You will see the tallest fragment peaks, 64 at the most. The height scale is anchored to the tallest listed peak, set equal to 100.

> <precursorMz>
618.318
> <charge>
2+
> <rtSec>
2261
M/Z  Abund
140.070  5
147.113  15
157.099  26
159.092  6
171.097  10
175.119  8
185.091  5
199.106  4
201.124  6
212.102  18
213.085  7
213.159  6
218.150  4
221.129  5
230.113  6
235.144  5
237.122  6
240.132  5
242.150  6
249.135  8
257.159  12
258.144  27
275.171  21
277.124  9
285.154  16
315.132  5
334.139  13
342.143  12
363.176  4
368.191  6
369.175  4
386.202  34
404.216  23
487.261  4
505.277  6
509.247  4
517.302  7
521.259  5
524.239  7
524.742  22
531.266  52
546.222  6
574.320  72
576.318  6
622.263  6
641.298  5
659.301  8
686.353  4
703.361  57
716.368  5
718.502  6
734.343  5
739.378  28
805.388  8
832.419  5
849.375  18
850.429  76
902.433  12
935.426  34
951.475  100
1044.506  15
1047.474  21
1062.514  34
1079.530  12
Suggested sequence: GVQTFEGLEQK
Conf.: secure
Molecular formula: C54H86N14O19; Theoretical neutral mass: 1234.6194 Da; Bond coverage: 9 of 10; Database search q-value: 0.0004; Measured neutral mass: 1234.621 Da; Order not fixed by the main ion series: G1-V2
Fragment ions:
ion	m/z
y1	147.113
y2	275.171
y3	404.216
y4	517.302
y5	574.320
y6	703.361
y7	850.429
y8	951.475
y9	1079.530
b2	157.099
b3	285.154
b4	386.202
b8	832.419
y2-NH3	258.144
y9-NH3	1062.514
y9-H2O++	531.266
b4-H2O	368.191
b4-NH3	369.175
a3	257.159
internal QT-H2O	212.102
internal QT	230.113
internal FEG	334.139

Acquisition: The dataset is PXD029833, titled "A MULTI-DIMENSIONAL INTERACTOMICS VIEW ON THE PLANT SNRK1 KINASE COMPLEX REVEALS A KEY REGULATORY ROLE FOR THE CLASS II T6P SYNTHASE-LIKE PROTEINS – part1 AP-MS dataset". Taxon: Arabidopsis thaliana. Digested with trypsin.